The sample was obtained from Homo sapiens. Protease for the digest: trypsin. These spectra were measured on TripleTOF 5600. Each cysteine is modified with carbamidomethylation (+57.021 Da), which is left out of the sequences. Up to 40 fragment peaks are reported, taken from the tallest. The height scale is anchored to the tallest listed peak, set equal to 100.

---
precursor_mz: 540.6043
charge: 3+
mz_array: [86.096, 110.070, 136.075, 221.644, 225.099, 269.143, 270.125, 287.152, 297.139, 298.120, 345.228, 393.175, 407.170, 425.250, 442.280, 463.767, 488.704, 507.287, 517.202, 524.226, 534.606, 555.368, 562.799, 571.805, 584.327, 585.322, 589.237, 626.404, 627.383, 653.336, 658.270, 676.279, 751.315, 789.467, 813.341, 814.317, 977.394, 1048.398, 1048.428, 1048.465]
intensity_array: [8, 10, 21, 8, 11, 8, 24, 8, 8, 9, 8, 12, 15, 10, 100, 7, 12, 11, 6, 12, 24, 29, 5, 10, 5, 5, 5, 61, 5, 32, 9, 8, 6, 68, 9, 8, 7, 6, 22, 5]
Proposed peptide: QWYESHYALPLGR
Confidence in the match: 0.99
Modifications: none; Chemical formula: C76H106N20O20; Share of listed intensity explained: 85%; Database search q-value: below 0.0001; Source protein: Small ribosomal subunit protein eS8 (RPS8, P62241); Taxon: Homo sapiens; Precursor neutral mass: 1618.791 Da; Order not shown by the fragments: Q1-W2, L11-R13
Fragment annotation: L/I immonium at 86.096 | H immonium at 110.070 | Y immonium at 136.075 | y4++ at 221.644 | int(SH) at 225.099 | a2+ at 287.152 | b2-H2O+ at 297.139 | b2-NH3+ at 298.120 | y3+ at 345.228 | b6-H2O++ at 407.170 | y4-NH3+ at 425.250 | y4+ at 442.280 | y8++ at 463.767 | b7-H2O++ at 488.704 | y9++ at 507.287 | b8-H2O++ at 524.226 | precursor-H2O+++ at 534.606 | y5+ at 555.368 | y10-H2O++ at 562.799 | y10++ at 571.805 | y6+ at 626.404 | y11++ at 653.336 | b5-H2O+ at 676.279 | y7+ at 789.467 | b6-H2O+ at 813.341 | b6-NH3+ at 814.317 | b7-NH3+ at 977.394 | b8-NH3+ at 1048.428